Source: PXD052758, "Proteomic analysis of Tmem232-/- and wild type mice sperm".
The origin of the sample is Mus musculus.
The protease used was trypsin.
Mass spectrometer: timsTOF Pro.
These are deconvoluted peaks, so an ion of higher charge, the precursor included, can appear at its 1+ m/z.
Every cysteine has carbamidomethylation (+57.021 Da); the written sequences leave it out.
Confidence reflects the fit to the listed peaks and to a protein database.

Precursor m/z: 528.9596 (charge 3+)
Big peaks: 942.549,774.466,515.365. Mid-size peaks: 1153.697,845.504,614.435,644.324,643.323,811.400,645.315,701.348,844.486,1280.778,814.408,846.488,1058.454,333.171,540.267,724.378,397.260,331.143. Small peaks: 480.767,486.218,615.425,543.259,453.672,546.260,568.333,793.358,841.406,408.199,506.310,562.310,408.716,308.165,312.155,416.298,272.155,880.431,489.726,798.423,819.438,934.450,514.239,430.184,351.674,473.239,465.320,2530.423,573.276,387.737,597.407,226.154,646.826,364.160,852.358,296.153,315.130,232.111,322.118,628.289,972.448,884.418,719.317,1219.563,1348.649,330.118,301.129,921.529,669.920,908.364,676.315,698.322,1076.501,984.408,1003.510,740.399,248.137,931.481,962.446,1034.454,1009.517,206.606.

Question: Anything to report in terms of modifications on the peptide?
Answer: No, nothing to report.

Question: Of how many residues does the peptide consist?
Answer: A total of 14 residues.

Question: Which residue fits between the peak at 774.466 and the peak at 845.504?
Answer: Gap 71.038: alanine (A), residue mass 71.037.

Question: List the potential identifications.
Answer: SCGKPIPACVVLKR
Estimated probability: 99%
Alternative assignments: none

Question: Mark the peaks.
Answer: 226.154 int KP; 331.143 int ACV; 387.737 y6^2; 416.298 y3; 486.218 b9^2; 515.365 y4; 568.333 y10-NH3^2; 597.407 y5-NH3; 614.435 y5; 643.323 b6; 774.466 y6; 845.504 y7; 942.549 y8; 1280.778 y11

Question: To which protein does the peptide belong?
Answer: A-kinase anchor protein 4 (Akap4, Q60662), residues 355 to 368; number of other genes with the same peptide: 1.